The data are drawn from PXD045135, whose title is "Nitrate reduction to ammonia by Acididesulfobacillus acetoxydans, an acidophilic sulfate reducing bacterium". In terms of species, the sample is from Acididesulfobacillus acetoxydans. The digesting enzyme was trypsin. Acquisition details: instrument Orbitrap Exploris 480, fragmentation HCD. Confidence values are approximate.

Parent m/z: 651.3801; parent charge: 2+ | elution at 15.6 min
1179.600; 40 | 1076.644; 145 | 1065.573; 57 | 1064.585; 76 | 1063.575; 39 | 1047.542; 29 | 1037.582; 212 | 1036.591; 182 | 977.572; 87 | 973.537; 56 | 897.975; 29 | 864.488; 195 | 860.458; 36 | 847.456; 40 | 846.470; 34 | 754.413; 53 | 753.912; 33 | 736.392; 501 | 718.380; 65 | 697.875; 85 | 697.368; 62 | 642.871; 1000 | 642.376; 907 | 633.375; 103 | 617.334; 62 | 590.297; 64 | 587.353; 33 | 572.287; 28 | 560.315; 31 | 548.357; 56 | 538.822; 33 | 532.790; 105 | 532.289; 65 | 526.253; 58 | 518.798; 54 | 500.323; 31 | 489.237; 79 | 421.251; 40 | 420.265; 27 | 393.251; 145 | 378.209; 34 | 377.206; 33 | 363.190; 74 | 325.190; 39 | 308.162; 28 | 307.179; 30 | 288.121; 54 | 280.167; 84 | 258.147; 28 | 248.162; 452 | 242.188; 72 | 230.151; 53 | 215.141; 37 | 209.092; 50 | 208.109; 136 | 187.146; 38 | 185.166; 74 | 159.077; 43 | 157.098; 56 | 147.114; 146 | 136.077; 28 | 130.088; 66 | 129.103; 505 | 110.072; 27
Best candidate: QPVIKPLYDTK - 0.99
Modifications: none; Elemental formula: C61H100N14O17; Theoretical neutral mass: 1300.7391 Da; Cleavages seen: 9 of 10; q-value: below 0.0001; Protein's organism: Acididesulfobacillus acetoxydans
Fragment annotation:
1179.600; 40 [?] | 1076.644; 145 [y9] | 1065.573; 57 [?] | 1064.585; 76 [?] | 1063.575; 39 [?] | 1047.542; 29 [?] | 1037.582; 212 [b9-NH3] | 1036.591; 182 [b9-H2O] | 977.572; 87 [y8] | 973.537; 56 [?] | 897.975; 29 [?] | 864.488; 195 [y7] | 860.458; 36 [?] | 847.456; 40 [y7-NH3] | 846.470; 34 [y7-H2O] | 754.413; 53 [?] | 753.912; 33 [?] | 736.392; 501 [y6] | 718.380; 65 [y6-H2O] | 697.875; 85 [?] | 697.368; 62 [?] | 642.871; 1000 [prec-NH3^2] | 642.376; 907 [prec-H2O^2] | 633.375; 103 [?] | 617.334; 62 [?] | 590.297; 64 [?] | 587.353; 33 [y10^2] | 572.287; 28 [?] | 560.315; 31 [?] | 548.357; 56 [b5-H2O] | 538.822; 33 [y9^2] | 532.790; 105 [?] | 532.289; 65 [?] | 526.253; 58 [y4] | 518.798; 54 [b9-H2O^2] | 500.323; 31 [?] | 489.237; 79 [PLYD internal] | 421.251; 40 [b4-NH3] | 420.265; 27 [b4-H2O] | 393.251; 145 [?] | 378.209; 34 [?] | 377.206; 33 [?] | 363.190; 74 [y3] | 325.190; 39 [b3] | 308.162; 28 [b3-NH3] | 307.179; 30 [b3-H2O] | 288.121; 54 [?] | 280.167; 84 [?] | 258.147; 28 [?] | 248.162; 452 [y2] | 242.188; 72 [IK internal] | 230.151; 53 [y2-H2O] | 215.141; 37 [?] | 209.092; 50 [b2-NH3] | 208.109; 136 [b2-H2O] | 187.146; 38 [?] | 185.166; 74 [?] | 159.077; 43 [?] | 157.098; 56 [?] | 147.114; 146 [y1] | 136.077; 28 [Imm-Y] | 130.088; 66 [y1-NH3] | 129.103; 505 [y1-H2O] | 110.072; 27 [?]